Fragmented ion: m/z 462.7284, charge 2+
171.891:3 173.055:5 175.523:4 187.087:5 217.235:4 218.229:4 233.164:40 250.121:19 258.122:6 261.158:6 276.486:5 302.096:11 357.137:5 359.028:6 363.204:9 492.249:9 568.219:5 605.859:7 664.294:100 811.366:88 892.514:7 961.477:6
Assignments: 664.294 -> y6, 811.366 -> y7, 233.164 -> a2, 250.121 -> y2, 302.096 -> int(GDE), 492.249 -> y4, 363.204 -> y3, 261.158 -> b2, 173.055 -> int(GD)
Call: LFGDELCK 0.99
Intensity explained: 81%; Source protein: Albumin (ALB, P02769); Residues: 93-100; Protein's organism: Bos taurus

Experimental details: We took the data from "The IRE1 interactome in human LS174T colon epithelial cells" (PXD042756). The sample is from Homo sapiens. The sample: strain: LS174T; material: colon epithelial cell line. Protease for the digest: trypsin. Data were collected on Q Exactive. Multiply charged fragments may be listed at their singly charged m/z, since the data were charge-deconvoluted.